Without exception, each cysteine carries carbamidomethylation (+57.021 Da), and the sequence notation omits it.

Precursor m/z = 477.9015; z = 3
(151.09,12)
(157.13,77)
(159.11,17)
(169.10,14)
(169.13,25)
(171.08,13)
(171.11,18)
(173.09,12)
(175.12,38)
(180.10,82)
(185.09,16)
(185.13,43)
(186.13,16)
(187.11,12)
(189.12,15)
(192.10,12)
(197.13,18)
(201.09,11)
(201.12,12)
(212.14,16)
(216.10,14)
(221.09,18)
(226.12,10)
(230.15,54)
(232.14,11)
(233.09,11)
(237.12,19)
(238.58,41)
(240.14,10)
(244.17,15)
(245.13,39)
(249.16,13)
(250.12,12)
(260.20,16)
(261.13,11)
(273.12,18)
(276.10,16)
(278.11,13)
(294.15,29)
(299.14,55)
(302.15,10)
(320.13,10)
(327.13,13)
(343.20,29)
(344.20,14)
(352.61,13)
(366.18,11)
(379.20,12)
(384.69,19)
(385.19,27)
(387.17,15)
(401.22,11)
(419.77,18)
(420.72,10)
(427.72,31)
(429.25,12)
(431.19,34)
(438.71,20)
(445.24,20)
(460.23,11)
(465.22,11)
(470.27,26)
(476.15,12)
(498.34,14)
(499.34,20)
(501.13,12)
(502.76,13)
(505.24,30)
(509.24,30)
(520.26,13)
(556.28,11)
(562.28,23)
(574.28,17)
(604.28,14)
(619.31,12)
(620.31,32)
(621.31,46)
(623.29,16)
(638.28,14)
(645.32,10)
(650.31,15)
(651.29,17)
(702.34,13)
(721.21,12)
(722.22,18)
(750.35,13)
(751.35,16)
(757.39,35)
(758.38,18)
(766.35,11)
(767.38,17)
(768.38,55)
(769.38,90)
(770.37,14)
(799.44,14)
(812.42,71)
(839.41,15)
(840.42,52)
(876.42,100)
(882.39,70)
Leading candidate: YYTKPENEM(ox)LK
Probability correct: 80%
Assigned peaks: 876.42 [y7], 812.42 [y7-CH4SO], 299.14 [a2], 438.71 [y7^2+], 260.20 [y2], 650.31 [y5], 327.13 [b2], 502.76 [y8^2+], 556.28 [b4]

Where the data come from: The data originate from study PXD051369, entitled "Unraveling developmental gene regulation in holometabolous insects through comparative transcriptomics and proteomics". Sampled organism(s): Bombyx mori. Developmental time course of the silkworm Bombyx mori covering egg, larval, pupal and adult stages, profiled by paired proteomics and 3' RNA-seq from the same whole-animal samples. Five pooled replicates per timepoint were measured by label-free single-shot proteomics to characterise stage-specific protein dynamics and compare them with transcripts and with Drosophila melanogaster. Recorded for this sample: material: whole animal; time: egg, freshly laid (white); stage: egg. The proteins had been digested by trypsin. MS2 spectra: HCD, acquired on Orbitrap Exploris 480.